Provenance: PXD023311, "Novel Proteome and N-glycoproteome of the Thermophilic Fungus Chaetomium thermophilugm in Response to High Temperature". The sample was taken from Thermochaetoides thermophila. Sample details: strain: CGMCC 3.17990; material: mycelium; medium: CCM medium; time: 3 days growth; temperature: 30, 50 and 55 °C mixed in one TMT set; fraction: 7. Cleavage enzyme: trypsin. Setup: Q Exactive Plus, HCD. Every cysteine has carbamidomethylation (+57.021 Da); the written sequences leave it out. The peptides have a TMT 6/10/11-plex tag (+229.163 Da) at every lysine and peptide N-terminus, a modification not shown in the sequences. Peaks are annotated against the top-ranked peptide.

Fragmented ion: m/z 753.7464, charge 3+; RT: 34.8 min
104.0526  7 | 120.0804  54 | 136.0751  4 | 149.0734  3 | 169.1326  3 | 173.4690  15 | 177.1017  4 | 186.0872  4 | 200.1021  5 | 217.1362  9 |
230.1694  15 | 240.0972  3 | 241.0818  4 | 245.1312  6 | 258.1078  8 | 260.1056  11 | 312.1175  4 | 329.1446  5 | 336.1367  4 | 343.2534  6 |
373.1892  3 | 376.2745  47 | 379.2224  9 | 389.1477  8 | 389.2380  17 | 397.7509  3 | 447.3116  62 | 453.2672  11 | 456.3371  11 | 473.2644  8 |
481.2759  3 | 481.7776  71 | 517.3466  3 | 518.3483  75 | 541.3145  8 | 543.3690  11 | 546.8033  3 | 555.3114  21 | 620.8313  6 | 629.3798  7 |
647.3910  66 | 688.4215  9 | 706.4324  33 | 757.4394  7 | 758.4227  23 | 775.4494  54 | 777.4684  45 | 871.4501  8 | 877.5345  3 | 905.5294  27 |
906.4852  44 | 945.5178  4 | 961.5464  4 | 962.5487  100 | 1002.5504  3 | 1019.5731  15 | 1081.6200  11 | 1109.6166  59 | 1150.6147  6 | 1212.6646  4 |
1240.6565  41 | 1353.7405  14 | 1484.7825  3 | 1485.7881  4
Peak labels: 376.27 is y1, 447.31 is y2, 518.35 is y3, 647.39 is y4, 775.45 is y5, 906.49 is y6, 1019.57 is y7, 1150.61 is y8, 343.25 is b1, 456.34 is b2, 543.37 is b3, 706.43 is b4, 777.47 is b5, 905.53 is b6, 962.55 is b7, 1109.62 is b8, 1240.66 is b9, 1353.74 is b10, 1484.78 is b11, 629.38 is y4-H2O, 757.44 is y5-H2O, 758.42 is y5-NH3, 379.22 is y5-H2O++, 1002.55 is y7-NH3, 688.42 is b4-H2O, 945.52 is b7-NH3, 877.53 is a6, 1081.62 is a8, 1212.66 is a9, 186.09 is internal QG, 200.10 is internal AQ, 217.14 is internal ML-CO, 240.10 is internal QE-H2O, 245.13 is internal ML, 258.11 is internal QE, 260.11 is internal MQ, 329.14 is internal QEA, 336.14 is internal GFM, 373.19 is internal LMQ, 389.15 is internal MQE, 104.05 is M immonium, 120.08 is F immonium, 136.08 is Y immonium, 230.17 is cleaved tag, 1485.79 is b11 isotope
Match: IISYAQGFMLMQEAAK
Confidence in the match: almost certain
PTMs: only the fixed ones
Formula: C97[13C]8H169N21[15N]2O27S2
Calculated mass: 2258.2209 Da
Backbone bonds with an ion: 15 of 15
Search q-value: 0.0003
Source protein: 6-phosphogluconate dehydrogenase, decarboxylating (CTHT_0060270, G0SEZ8)
Residues: 370-385
Observed mass: 2258.217 Da